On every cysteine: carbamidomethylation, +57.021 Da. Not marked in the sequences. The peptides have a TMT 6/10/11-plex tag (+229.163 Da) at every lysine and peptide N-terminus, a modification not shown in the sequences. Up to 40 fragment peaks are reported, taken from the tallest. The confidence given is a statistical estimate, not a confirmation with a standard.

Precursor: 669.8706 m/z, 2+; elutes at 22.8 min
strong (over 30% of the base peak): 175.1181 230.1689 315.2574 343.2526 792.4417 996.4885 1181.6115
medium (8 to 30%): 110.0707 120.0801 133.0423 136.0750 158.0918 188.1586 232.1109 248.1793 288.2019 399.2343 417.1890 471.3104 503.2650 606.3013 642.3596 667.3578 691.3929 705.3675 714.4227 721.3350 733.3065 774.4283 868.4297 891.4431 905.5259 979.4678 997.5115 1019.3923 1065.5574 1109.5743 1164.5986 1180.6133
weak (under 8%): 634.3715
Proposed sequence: LQYGTLCVR
How sure: 99%
Not ruled out: -
Formula: C56[13C]4H100N15[15N]O16S | Explained intensity: 58% | Order not shown by the fragments: none
What each peak is: 133.0423 [immonium C(cam)]; 136.0750 [immonium Y]; 158.0918 [y1-NH3]; 175.1181 [y1]; 230.1689 [cleaved tag]; 315.2574 [a1]; 343.2526 [b1]; 417.1890 [y3-NH3]; 471.3104 [b2]; 634.3715 [b3]; 691.3929 [b4]; 705.3675 [y6]; 774.4283 [b5-H2O]; 792.4417 [b5]; 868.4297 [y7]; 905.5259 [b6]; 979.4678 [y8-NH3]; 996.4885 [y8]; 1065.5574 [b7]

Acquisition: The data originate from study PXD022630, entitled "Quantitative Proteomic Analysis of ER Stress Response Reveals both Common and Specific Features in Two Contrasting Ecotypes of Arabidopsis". Species: Arabidopsis thaliana. Recorded for this sample: material: whole seedlings. Digestion was done with trypsin. Precursors were fragmented using HCD; instrument: Q Exactive.